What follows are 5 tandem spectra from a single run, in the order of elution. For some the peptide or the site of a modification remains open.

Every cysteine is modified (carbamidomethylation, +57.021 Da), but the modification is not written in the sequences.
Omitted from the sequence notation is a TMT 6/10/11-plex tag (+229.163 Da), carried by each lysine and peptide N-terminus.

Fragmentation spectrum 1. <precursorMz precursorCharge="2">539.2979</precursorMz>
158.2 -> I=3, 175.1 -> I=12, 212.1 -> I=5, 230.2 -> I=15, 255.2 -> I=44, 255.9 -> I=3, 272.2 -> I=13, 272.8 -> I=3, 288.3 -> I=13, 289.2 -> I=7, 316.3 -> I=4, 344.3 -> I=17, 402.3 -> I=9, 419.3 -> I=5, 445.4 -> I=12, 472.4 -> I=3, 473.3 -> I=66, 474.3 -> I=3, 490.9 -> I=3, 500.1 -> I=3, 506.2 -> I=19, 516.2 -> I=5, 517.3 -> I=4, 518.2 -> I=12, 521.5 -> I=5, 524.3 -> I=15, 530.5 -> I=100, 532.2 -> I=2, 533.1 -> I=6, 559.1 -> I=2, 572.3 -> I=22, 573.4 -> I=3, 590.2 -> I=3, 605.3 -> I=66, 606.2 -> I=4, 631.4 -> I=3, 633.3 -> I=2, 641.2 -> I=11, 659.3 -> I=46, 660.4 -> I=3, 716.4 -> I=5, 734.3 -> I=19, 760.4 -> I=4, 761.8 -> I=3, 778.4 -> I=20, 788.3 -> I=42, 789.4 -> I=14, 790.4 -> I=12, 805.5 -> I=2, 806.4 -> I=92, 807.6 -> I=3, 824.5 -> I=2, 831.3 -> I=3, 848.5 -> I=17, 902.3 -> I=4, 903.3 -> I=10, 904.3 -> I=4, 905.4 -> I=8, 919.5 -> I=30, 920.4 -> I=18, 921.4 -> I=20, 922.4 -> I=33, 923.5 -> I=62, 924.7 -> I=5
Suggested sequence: NQ[Deamidated]VSFPR (99%)
Ion assignments:
158.2 -> I=3 [?], 175.1 -> I=12 [y1], 212.1 -> I=5 [?], 230.2 -> I=15 [?], 255.2 -> I=44 [y2-NH3], 255.9 -> I=3 [?], 272.2 -> I=13 [y2], 272.8 -> I=3 [?], 288.3 -> I=13 [?], 289.2 -> I=7 [?], 316.3 -> I=4 [a1], 344.3 -> I=17 [b1], 402.3 -> I=9 [y3-NH3], 419.3 -> I=5 [y3], 445.4 -> I=12 [a2], 472.4 -> I=3 [?], 473.3 -> I=66 [b2], 474.3 -> I=3 [b2 M+1], 490.9 -> I=3 [?], 500.1 -> I=3 [?], 506.2 -> I=19 [y4], 516.2 -> I=5 [?], 517.3 -> I=4 [?], 518.2 -> I=12 [?], 521.5 -> I=5 [?], 524.3 -> I=15 [?], 530.5 -> I=100 [p-H2O++], 532.2 -> I=2 [?], 533.1 -> I=6 [?], 559.1 -> I=2 [?], 572.3 -> I=22 [b3], 573.4 -> I=3 [b3 M+1], 590.2 -> I=3 [?], 605.3 -> I=66 [y5], 606.2 -> I=4 [y5 M+1], 631.4 -> I=3 [a4], 633.3 -> I=2 [?], 641.2 -> I=11 [b4-H2O], 659.3 -> I=46 [b4], 660.4 -> I=3 [b4 M+1], 716.4 -> I=5 [y6-H2O], 734.3 -> I=19 [y6], 760.4 -> I=4 [?], 761.8 -> I=3 [?], 778.4 -> I=20 [a5], 788.3 -> I=42 [b5-H2O], 789.4 -> I=14 [b5-H2O M+1], 790.4 -> I=12 [?], 805.5 -> I=2 [?], 806.4 -> I=92 [b5], 807.6 -> I=3 [?], 824.5 -> I=2 [?], 831.3 -> I=3 [?], 848.5 -> I=17 [?], 902.3 -> I=4 [?], 903.3 -> I=10 [b6], 904.3 -> I=4 [b6 M+1], 905.4 -> I=8 [?], 919.5 -> I=30 [?], 920.4 -> I=18 [?], 921.4 -> I=20 [?], 922.4 -> I=33 [?], 923.5 -> I=62 [?], 924.7 -> I=5 [?]

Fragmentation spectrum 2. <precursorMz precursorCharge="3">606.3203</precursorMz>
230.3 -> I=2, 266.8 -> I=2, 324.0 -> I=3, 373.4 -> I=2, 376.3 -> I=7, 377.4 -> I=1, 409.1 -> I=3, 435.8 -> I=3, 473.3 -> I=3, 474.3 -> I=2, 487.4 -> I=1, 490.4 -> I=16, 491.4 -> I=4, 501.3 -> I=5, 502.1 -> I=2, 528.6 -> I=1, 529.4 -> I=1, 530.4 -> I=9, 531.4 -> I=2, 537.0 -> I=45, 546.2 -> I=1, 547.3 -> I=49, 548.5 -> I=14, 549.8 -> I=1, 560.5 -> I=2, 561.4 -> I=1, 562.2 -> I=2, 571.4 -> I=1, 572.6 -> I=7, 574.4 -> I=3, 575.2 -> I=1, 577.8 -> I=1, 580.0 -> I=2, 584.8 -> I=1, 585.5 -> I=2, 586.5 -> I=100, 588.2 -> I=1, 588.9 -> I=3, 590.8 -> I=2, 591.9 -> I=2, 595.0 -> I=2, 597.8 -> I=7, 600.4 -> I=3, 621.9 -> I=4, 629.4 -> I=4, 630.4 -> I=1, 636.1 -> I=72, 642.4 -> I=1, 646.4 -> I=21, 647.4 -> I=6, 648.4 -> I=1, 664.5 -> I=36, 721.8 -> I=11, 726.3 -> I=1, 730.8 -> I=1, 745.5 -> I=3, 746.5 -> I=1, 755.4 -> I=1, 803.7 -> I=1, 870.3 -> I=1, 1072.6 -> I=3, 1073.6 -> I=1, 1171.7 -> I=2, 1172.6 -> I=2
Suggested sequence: HCN[Deamidated]LDMAVVGNK (95%)
Ion assignments:
230.3 -> I=2 [?], 266.8 -> I=2 [?], 324.0 -> I=3 [?], 373.4 -> I=2 [?], 376.3 -> I=7 [y1], 377.4 -> I=1 [y1 M+1], 409.1 -> I=3 [?], 435.8 -> I=3 [b5++], 473.3 -> I=3 [y2-NH3], 474.3 -> I=2 [?], 487.4 -> I=1 [?], 490.4 -> I=16 [y2], 491.4 -> I=4 [y2 M+1], 501.3 -> I=5 [b6++], 502.1 -> I=2 [?], 528.6 -> I=1 [?], 529.4 -> I=1 [?], 530.4 -> I=9 [y3-NH3], 531.4 -> I=2 [y3-NH3 M+1], 537.0 -> I=45 [b7++], 546.2 -> I=1 [?], 547.3 -> I=49 [y3], 548.5 -> I=14 [y3 M+1], 549.8 -> I=1 [?], 560.5 -> I=2 [?], 561.4 -> I=1 [?], 562.2 -> I=2 [?], 571.4 -> I=1 [?], 572.6 -> I=7 [?], 574.4 -> I=3 [?], 575.2 -> I=1 [?], 577.8 -> I=1 [?], 580.0 -> I=2 [?], 584.8 -> I=1 [?], 585.5 -> I=2 [?], 586.5 -> I=100 [b8++], 588.2 -> I=1 [?], 588.9 -> I=3 [?], 590.8 -> I=2 [?], 591.9 -> I=2 [?], 595.0 -> I=2 [?], 597.8 -> I=7 [?], 600.4 -> I=3 [p-H2O+++], 621.9 -> I=4 [?], 629.4 -> I=4 [y4-NH3], 630.4 -> I=1 [y4-NH3 M+1], 636.1 -> I=72 [b9++], 642.4 -> I=1 [?], 646.4 -> I=21 [y4], 647.4 -> I=6 [y4 M+1], 648.4 -> I=1 [?], 664.5 -> I=36 [b10++], 721.8 -> I=11 [b11++], 726.3 -> I=1 [?], 730.8 -> I=1 [?], 745.5 -> I=3 [y5], 746.5 -> I=1 [y5 M+1], 755.4 -> I=1 [?], 803.7 -> I=1 [?], 870.3 -> I=1 [?], 1072.6 -> I=3 [b7], 1073.6 -> I=1 [b7 M+1], 1171.7 -> I=2 [b8], 1172.6 -> I=2 [b8 M+1]

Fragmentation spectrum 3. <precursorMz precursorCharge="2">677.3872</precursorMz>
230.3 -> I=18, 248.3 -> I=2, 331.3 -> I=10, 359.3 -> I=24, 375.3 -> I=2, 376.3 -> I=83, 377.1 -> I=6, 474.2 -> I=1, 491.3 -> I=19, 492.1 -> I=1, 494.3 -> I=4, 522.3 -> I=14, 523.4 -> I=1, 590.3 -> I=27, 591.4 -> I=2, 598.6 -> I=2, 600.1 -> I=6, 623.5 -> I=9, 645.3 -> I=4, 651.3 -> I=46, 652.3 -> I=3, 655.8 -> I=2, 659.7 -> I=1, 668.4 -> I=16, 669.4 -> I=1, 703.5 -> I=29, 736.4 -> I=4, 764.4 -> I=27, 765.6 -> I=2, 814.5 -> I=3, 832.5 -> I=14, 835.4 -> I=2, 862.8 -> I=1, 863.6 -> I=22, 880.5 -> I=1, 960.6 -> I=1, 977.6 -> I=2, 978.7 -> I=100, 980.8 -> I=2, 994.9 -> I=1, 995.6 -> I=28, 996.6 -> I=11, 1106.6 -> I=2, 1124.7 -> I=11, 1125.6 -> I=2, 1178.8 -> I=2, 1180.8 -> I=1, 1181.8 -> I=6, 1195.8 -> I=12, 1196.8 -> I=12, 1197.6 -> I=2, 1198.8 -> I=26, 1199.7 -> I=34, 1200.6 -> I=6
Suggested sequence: EYQ[Deamidated]IVDK (99%)
Ion assignments:
230.3 -> I=18 [?], 248.3 -> I=2 [?], 331.3 -> I=10 [a1], 359.3 -> I=24 [b1], 375.3 -> I=2 [?], 376.3 -> I=83 [y1], 377.1 -> I=6 [?], 474.2 -> I=1 [?], 491.3 -> I=19 [y2], 492.1 -> I=1 [y2 M+1], 494.3 -> I=4 [a2], 522.3 -> I=14 [b2], 523.4 -> I=1 [b2 M+1], 590.3 -> I=27 [y3], 591.4 -> I=2 [y3 M+1], 598.6 -> I=2 [?], 600.1 -> I=6 [?], 623.5 -> I=9 [a3], 645.3 -> I=4 [?], 651.3 -> I=46 [b3], 652.3 -> I=3 [b3 M+1], 655.8 -> I=2 [?], 659.7 -> I=1 [?], 668.4 -> I=16 [p-H2O++], 669.4 -> I=1 [?], 703.5 -> I=29 [y4], 736.4 -> I=4 [a4], 764.4 -> I=27 [b4], 765.6 -> I=2 [b4 M+1], 814.5 -> I=3 [y5-H2O], 832.5 -> I=14 [y5], 835.4 -> I=2 [?], 862.8 -> I=1 [?], 863.6 -> I=22 [b5], 880.5 -> I=1 [?], 960.6 -> I=1 [?], 977.6 -> I=2 [?], 978.7 -> I=100 [b6], 980.8 -> I=2 [?], 994.9 -> I=1 [?], 995.6 -> I=28 [y6], 996.6 -> I=11 [y6 M+1], 1106.6 -> I=2 [?], 1124.7 -> I=11 [?], 1125.6 -> I=2 [?], 1178.8 -> I=2 [?], 1180.8 -> I=1 [?], 1181.8 -> I=6 [?], 1195.8 -> I=12 [?], 1196.8 -> I=12 [?], 1197.6 -> I=2 [?], 1198.8 -> I=26 [?], 1199.7 -> I=34 [?], 1200.6 -> I=6 [?]

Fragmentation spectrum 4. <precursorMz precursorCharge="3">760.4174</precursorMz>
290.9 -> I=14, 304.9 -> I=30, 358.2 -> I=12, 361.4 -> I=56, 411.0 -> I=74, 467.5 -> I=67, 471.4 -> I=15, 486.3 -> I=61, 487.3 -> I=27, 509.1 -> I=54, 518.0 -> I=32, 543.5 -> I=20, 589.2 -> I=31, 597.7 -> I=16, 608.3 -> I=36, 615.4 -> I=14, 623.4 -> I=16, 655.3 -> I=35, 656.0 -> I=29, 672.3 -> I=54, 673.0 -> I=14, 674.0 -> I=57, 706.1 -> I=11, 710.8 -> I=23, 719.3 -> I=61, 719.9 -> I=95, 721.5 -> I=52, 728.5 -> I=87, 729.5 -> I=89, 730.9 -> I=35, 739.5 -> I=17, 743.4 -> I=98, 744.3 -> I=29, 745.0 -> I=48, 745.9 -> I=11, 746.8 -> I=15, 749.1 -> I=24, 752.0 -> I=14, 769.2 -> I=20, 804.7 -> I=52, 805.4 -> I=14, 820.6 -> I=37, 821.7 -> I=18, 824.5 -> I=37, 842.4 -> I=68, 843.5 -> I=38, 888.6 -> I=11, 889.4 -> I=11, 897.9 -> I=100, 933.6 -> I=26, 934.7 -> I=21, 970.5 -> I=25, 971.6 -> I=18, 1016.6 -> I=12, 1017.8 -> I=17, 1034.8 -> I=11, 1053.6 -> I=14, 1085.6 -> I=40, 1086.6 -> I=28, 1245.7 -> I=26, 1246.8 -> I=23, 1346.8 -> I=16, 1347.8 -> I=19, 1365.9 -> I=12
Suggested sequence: QIHIVLTCN[Deamidated]QVAGEPTIR (80%); else QIHIVLTCNQ[Deamidated]VAGEPTIR (20%)
Localization is not certain.
Ion assignments (top candidate):
290.9 -> I=14 [?], 304.9 -> I=30 [b3++], 358.2 -> I=12 [b1], 361.4 -> I=56 [b4++], 411.0 -> I=74 [b5++], 467.5 -> I=67 [b6++], 471.4 -> I=15 [b2], 486.3 -> I=61 [y4], 487.3 -> I=27 [y4 M+1], 509.1 -> I=54 [?], 518.0 -> I=32 [b7++], 543.5 -> I=20 [y10++], 589.2 -> I=31 [?], 597.7 -> I=16 [?], 608.3 -> I=36 [b3], 615.4 -> I=14 [y5], 623.4 -> I=16 [y11++], 655.3 -> I=35 [b9++], 656.0 -> I=29 [?], 672.3 -> I=54 [y6], 673.0 -> I=14 [?], 674.0 -> I=57 [y12++], 706.1 -> I=11 [?], 710.8 -> I=23 [?], 719.3 -> I=61 [b10++], 719.9 -> I=95 [?], 721.5 -> I=52 [b4 or y13-H2O++], 728.5 -> I=87 [?], 729.5 -> I=89 [?], 730.9 -> I=35 [?], 739.5 -> I=17 [?], 743.4 -> I=98 [y7], 744.3 -> I=29 [y7 M+1], 745.0 -> I=48 [?], 745.9 -> I=11 [?], 746.8 -> I=15 [?], 749.1 -> I=24 [?], 752.0 -> I=14 [?], 769.2 -> I=20 [b11++], 804.7 -> I=52 [b12++], 805.4 -> I=14 [?], 820.6 -> I=37 [b5], 821.7 -> I=18 [b5 M+1], 824.5 -> I=37 [?], 842.4 -> I=68 [y8], 843.5 -> I=38 [y8 M+1], 888.6 -> I=11 [b14-H2O++], 889.4 -> I=11 [?], 897.9 -> I=100 [b14++], 933.6 -> I=26 [b6], 934.7 -> I=21 [?], 970.5 -> I=25 [y9], 971.6 -> I=18 [y9 M+1], 1016.6 -> I=12 [b7-H2O], 1017.8 -> I=17 [?], 1034.8 -> I=11 [b7], 1053.6 -> I=14 [?], 1085.6 -> I=40 [y10], 1086.6 -> I=28 [y10 M+1], 1245.7 -> I=26 [?], 1246.8 -> I=23 [?], 1346.8 -> I=16 [?], 1347.8 -> I=19 [?], 1365.9 -> I=12 [?]

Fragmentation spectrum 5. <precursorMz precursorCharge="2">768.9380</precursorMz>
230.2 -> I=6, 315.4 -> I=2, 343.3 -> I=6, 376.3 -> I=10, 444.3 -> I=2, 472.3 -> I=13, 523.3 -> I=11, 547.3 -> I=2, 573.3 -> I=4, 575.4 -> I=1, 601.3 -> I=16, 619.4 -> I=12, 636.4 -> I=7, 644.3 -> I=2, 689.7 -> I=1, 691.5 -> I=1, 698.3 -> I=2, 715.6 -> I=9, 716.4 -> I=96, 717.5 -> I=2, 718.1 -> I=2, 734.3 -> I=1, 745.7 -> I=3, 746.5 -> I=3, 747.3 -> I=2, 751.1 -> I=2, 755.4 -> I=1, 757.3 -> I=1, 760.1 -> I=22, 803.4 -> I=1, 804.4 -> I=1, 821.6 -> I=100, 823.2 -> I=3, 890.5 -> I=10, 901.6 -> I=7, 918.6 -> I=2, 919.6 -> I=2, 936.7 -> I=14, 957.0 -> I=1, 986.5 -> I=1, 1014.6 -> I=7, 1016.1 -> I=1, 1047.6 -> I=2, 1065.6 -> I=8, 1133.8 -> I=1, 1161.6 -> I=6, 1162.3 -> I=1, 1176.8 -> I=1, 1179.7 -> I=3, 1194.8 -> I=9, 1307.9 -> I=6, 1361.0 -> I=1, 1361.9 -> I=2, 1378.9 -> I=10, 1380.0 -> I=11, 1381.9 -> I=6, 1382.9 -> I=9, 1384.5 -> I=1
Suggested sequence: LEEN[Deamidated]GQLFK (99%)
Ion assignments:
230.2 -> I=6 [?], 315.4 -> I=2 [a1], 343.3 -> I=6 [b1], 376.3 -> I=10 [y1], 444.3 -> I=2 [?], 472.3 -> I=13 [b2], 523.3 -> I=11 [y2], 547.3 -> I=2 [?], 573.3 -> I=4 [a3], 575.4 -> I=1 [?], 601.3 -> I=16 [b3], 619.4 -> I=12 [y3-NH3], 636.4 -> I=7 [y3], 644.3 -> I=2 [?], 689.7 -> I=1 [?], 691.5 -> I=1 [?], 698.3 -> I=2 [b4-H2O], 715.6 -> I=9 [?], 716.4 -> I=96 [b4], 717.5 -> I=2 [b4 M+1], 718.1 -> I=2 [?], 734.3 -> I=1 [?], 745.7 -> I=3 [?], 746.5 -> I=3 [?], 747.3 -> I=2 [?], 751.1 -> I=2 [?], 755.4 -> I=1 [?], 757.3 -> I=1 [?], 760.1 -> I=22 [p-H2O++], 803.4 -> I=1 [?], 804.4 -> I=1 [?], 821.6 -> I=100 [y5], 823.2 -> I=3 [?], 890.5 -> I=10 [?], 901.6 -> I=7 [b6], 918.6 -> I=2 [?], 919.6 -> I=2 [?], 936.7 -> I=14 [y6], 957.0 -> I=1 [?], 986.5 -> I=1 [?], 1014.6 -> I=7 [b7], 1016.1 -> I=1 [?], 1047.6 -> I=2 [?], 1065.6 -> I=8 [y7], 1133.8 -> I=1 [?], 1161.6 -> I=6 [b8], 1162.3 -> I=1 [?], 1176.8 -> I=1 [?], 1179.7 -> I=3 [?], 1194.8 -> I=9 [y8], 1307.9 -> I=6 [?], 1361.0 -> I=1 [?], 1361.9 -> I=2 [?], 1378.9 -> I=10 [?], 1380.0 -> I=11 [?], 1381.9 -> I=6 [?], 1382.9 -> I=9 [?], 1384.5 -> I=1 [?]

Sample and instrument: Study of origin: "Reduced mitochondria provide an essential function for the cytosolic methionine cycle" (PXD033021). Source organism: Paratrimastix pyriformis. The sample: material: cells; tmt channels: differential centrifugation subcellular fractions (LOPIT). Cleaved with trypsin. Instrument used: Orbitrap Fusion. Fragmentation used: CID. Fragment m/z values are accurate only to about 0.5.